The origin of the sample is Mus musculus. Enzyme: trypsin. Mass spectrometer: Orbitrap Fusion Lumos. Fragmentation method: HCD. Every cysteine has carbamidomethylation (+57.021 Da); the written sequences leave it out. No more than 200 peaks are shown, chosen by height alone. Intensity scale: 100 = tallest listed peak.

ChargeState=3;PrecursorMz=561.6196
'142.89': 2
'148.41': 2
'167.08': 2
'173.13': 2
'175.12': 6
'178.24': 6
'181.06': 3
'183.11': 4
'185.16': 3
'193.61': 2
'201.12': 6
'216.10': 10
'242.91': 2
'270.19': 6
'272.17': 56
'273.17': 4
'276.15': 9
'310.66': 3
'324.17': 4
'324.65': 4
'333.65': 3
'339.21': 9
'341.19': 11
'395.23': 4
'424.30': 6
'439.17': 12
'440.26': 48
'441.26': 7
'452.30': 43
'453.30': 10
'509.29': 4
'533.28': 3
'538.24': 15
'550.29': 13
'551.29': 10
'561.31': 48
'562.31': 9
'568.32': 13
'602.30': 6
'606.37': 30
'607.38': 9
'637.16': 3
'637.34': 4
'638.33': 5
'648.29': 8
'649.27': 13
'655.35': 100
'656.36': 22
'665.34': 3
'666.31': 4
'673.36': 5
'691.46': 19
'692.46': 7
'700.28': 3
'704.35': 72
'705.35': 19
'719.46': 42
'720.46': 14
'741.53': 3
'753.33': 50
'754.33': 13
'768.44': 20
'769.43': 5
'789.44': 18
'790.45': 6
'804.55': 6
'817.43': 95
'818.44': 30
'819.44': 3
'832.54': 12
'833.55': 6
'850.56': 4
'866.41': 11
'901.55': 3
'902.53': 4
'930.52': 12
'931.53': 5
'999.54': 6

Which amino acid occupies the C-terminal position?
R, that is, arginine.

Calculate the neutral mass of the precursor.
Mass (neutral) 1681.837 Da, computed as (m/z − 1.00728) × 3.

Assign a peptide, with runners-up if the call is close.
RLS(+79.97)LPGLLSQVS(+79.97)PR (99%)

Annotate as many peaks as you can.
y6-H3PO4+ 655.35; b7+ 817.43; b6+ 704.35; y2+ 272.17; y6+ 753.33; y4-H3PO4+ 440.26; b4-H3PO4+ 452.30; b7-H3PO4+ 719.46; b7+ M+1 818.44; b6-H3PO4+ 606.37; y6-H3PO4+ M+1 656.36; y7-H3PO4+ 768.44; b6+ M+1 705.35; a7+ 789.44; y4+ 538.24; b7-H3PO4+ M+1 720.46; y5-NH3+ 649.27; y6+ M+1 754.33; y5-H3PO4+ 568.32; b8-H3PO4+ 832.54; b8+ 930.52; y3+ 439.17; y7+ 866.41; y3-H3PO4+ 341.19; internal-SQ 216.10; b4-H3PO4+ M+1 453.30; b3-H3PO4+ 339.21; b6-H3PO4+ M+1 607.38; y5-H2O+ 648.29; y4-H3PO4+ M+1 441.26; a7+ M+1 790.45; b2+ 270.19; b8-H3PO4+ M+1 833.55; b9-H2O+ 999.54; internal-LS 201.12; y1+ 175.12; y7-H3PO4+ M+1 769.43; b8+ M+1 931.53; y2+ M+1 273.17; y5-H2O++ 324.65; a8+ 902.53; internal-LS-H2O 183.11; b5++ 324.17; b7+ M+2 819.44; y5++ 333.65; internal-LS-CO 173.13

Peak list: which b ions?
b2, b5, b6, b7 and b8.

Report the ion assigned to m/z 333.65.
m/z 333.65 represents y5++, namely the last 5 residues (QVSPR), charge 2+.

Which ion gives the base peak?
At m/z 655.35: y6-H3PO4+, corresponding to the last 6 residues (SQVSPR), charge 1+ after loss of phosphoric acid.

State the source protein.
Alsin (Als2, Q920R0), residues 475 to 488.